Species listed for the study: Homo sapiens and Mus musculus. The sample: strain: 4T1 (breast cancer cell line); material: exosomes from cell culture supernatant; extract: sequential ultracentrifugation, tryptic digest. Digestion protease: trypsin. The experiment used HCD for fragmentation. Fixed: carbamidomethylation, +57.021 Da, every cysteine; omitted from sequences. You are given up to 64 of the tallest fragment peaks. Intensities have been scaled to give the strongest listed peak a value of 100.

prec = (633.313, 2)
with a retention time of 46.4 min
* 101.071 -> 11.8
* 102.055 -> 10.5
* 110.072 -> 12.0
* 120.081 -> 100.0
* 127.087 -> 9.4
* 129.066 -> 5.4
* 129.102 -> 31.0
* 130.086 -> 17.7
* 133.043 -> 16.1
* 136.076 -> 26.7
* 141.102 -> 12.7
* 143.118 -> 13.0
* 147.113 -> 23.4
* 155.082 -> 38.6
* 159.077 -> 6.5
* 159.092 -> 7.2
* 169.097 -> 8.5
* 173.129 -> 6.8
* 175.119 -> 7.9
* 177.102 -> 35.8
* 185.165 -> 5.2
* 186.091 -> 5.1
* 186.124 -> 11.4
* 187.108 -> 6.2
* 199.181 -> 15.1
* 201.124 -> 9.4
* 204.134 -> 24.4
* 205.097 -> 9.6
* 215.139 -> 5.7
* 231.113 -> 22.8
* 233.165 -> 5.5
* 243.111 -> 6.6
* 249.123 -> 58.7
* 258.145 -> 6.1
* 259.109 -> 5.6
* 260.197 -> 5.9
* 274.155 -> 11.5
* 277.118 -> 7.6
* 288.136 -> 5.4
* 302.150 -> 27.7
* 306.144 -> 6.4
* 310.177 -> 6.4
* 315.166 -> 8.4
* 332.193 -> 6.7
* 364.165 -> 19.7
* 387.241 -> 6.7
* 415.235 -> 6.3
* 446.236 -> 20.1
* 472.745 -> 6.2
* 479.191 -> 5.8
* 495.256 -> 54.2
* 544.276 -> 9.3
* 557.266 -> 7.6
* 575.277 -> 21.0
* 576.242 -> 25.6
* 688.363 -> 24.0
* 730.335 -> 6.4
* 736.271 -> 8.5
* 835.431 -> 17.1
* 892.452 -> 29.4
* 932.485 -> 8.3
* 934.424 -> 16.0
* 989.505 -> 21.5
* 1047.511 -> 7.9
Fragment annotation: nothing assigned
Peptide call: unknown
Precursor neutral mass: 1264.611 Da